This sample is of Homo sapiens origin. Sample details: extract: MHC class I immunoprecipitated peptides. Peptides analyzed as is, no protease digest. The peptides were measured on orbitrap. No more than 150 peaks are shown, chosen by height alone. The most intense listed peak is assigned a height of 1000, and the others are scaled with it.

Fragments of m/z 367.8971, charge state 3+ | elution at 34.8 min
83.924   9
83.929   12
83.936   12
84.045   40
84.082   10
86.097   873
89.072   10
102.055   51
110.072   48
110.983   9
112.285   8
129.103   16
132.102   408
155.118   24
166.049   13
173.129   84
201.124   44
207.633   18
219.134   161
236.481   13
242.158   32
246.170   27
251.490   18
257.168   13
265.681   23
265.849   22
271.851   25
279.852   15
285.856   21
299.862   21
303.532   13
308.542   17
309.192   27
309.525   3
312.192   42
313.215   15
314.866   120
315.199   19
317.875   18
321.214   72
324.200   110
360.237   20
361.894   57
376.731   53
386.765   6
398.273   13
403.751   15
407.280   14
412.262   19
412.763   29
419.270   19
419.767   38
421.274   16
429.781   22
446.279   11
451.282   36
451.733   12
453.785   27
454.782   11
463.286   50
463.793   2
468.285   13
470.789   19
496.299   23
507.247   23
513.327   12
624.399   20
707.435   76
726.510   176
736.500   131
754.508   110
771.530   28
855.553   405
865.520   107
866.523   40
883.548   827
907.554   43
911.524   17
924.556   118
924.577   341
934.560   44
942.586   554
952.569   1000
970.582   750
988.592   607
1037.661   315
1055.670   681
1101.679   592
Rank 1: RTRVKLESL - secure
PTMs: none | Elemental formula: C47H88N16O14 | Calculated mass: 1100.6666 Da | Error: +2.6 ppm | Bonds covered: 6 of 8 | Observed mass: 1100.669 Da | Stretches of unproven order: R1-R3
Fragment assignments: immonium E-H2O (84.045), immonium K-NH3 (84.082), immonium L/I (86.097), immonium E (102.055), y1 (132.102), y2-H2O (201.124), b3++ (207.633), y2 (219.134), b4++ (257.168), b5++ (321.214), parent-H2O+++ (361.894), b4-NH3 (496.299), b4 (513.327), b5-NH3 (624.399), a6 (726.510), b6-H2O (736.500), b6 (754.508), a7 (855.553), b7 (883.548), a8 (942.586), b8-H2O (952.569), b8 (970.582), parent (1101.679)